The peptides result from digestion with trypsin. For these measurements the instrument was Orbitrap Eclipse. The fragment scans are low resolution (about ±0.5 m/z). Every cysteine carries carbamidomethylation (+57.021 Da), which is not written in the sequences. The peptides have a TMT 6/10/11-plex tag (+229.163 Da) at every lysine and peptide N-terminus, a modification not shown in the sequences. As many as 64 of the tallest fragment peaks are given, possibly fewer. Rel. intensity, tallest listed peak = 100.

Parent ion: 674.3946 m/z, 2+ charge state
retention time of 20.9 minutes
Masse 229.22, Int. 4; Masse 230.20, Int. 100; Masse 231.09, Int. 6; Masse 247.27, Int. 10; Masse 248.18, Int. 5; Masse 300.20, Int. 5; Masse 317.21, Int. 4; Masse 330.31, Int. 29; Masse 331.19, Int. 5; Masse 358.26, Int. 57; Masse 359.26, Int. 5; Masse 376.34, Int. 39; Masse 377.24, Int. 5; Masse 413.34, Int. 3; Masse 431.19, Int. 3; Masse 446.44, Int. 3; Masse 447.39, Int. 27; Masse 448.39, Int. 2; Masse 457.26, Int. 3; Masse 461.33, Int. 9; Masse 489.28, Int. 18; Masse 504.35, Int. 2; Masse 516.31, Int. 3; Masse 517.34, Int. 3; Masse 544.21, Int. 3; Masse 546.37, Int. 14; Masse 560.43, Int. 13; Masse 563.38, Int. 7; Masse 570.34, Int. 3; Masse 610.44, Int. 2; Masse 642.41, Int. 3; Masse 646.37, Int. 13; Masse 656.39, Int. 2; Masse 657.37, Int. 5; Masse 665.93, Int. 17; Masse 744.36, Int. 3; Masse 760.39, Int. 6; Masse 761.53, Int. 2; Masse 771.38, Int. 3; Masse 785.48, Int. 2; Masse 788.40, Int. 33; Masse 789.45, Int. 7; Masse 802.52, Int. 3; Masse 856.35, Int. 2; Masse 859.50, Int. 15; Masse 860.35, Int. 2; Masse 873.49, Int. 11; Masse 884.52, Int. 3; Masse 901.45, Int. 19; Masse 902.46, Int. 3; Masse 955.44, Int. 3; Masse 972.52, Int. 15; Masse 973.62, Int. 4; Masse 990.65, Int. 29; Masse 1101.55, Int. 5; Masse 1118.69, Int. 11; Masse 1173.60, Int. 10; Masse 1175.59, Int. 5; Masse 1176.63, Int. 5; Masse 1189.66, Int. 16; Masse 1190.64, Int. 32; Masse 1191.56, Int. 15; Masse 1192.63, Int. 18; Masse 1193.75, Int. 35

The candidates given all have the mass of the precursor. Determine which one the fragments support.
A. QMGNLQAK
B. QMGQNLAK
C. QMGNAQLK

B

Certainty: 99%
Peaks accounted for: a1 330.31, b1 358.26, y1 376.34, y1 isotope 377.24, y2 447.39, y2 isotope 448.39, a2 461.33, b2 489.28, b3 546.37, y3 560.43, a4 646.37, b4-18 656.39, a5 760.39, b5-17 771.38, y5-17 785.48, b5 788.40, b5 isotope 789.45, y5 802.52, y6 859.50, y6 isotope 860.35, a6 873.49, b6-17 884.52, b6 901.45, b6 isotope 902.46, b7-17 955.44, b7 972.52, y7 990.65